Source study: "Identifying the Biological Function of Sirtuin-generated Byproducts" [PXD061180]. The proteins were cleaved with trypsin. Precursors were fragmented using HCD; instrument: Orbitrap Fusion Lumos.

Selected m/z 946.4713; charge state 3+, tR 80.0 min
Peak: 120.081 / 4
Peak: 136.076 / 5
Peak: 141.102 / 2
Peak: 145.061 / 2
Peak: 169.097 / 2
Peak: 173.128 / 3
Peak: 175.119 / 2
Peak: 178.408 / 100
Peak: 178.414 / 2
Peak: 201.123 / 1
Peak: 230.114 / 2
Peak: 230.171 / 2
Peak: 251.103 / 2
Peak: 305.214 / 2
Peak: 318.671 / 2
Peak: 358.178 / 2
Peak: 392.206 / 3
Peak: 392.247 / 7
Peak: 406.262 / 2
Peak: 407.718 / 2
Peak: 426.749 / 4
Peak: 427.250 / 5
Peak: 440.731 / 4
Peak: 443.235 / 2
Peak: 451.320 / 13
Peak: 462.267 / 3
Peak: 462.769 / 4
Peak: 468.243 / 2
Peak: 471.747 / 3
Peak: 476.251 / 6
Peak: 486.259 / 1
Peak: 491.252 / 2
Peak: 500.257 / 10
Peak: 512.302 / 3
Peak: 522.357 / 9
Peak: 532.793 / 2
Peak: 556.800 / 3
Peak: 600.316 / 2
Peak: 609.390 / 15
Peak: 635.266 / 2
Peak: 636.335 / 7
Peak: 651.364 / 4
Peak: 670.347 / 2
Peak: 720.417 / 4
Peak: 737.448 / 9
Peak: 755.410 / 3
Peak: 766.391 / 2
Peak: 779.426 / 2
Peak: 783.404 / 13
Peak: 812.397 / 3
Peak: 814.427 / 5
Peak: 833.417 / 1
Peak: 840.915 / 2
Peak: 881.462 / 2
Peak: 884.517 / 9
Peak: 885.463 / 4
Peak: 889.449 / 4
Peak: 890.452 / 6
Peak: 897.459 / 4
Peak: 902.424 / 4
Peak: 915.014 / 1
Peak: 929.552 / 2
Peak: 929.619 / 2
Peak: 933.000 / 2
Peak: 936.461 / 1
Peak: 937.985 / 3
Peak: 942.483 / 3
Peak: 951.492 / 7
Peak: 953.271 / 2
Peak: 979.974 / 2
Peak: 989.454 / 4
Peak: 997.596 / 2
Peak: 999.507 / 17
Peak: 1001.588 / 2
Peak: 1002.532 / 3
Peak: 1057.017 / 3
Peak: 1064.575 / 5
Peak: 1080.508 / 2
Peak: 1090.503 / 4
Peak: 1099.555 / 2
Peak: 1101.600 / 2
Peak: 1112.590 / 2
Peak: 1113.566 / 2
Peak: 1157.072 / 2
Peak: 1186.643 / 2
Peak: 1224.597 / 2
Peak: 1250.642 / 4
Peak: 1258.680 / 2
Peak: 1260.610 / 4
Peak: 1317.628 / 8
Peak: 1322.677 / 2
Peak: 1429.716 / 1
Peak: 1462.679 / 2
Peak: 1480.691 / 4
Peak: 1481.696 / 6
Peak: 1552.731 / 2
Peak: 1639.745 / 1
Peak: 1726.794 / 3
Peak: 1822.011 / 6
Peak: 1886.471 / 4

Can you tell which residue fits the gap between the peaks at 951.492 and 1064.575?
The gap amounts to 113.083; the matching residue is leucine or isoleucine (L/I) at residue mass 113.084.

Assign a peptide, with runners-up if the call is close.
1. (+304.21)-SPM(+15.99)FPALGEASSDDDLFQSAK(+304.21)	0.90

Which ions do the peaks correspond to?
609.390 y3 | 451.320 y1 | 783.404 b4 | 884.517 y5 | 737.448 y4 | 522.357 y2 | 392.247 b1 | 636.335 b3 | 951.492 b6 | 476.251 LFQS internal | 1064.575 b7 | 1250.642 b9 | 120.081 immonium F | 720.417 y4-NH3 | 755.410 a4 | 305.214 whole tag | 1186.643 b9-CH4SO | 997.596 y6 | 468.243 PALGE internal | 1429.716 y10